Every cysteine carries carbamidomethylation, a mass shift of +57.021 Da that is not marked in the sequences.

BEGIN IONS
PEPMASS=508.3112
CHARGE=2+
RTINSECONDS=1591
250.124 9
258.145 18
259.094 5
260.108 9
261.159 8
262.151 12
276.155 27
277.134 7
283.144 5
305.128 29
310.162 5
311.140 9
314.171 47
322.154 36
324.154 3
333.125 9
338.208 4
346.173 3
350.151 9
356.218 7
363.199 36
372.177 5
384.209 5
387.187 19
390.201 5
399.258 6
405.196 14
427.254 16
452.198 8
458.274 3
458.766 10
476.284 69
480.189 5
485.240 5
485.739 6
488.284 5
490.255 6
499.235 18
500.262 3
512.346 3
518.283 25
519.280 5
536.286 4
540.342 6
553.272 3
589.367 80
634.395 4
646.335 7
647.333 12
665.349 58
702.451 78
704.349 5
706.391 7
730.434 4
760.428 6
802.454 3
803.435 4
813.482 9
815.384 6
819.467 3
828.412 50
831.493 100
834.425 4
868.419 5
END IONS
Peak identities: y2 (262.151), b3 (314.171), int. LEL-H2O (338.208), y3-NH3 (346.173), int. LEL (356.218), y3 (363.199), a4 (399.258), b4 (427.254), y4-H2O (458.274), y4 (476.284), a5 (512.346), b5 (540.342), y5 (589.367), y6 (702.451), y7-H2O (813.482), y7 (831.493)
Sequence: ALELLLTSR 99%
Modifications: none; Molecular formula: C45H82N12O14; Theoretical neutral mass: 1014.6073 Da; Error: +0.5 ppm; Residues whose order the peaks leave open: A1-L2, S8-R9
Probably co-isolated: WYFLEEK [z=2] - y2 (276.155), b2 (350.151), y3 (405.196), y4 (518.283), y5 (665.349), y6 (828.412)

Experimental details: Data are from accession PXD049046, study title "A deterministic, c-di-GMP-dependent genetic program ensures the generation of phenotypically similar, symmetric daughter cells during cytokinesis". The sample derives from Myxococcus xanthus. Conditions of this sample: material: cells; treatment: biotin 100 µM and cephalexin 35 µg/ml; time: 4 h; medium: 1% CTT liquid medium; extract: streptavidin enrichment of biotinylated proteins, on-bead tryptic digest. Proteolysis was carried out with trypsin. MS/MS on Orbitrap Exploris 480, fragmentation by HCD.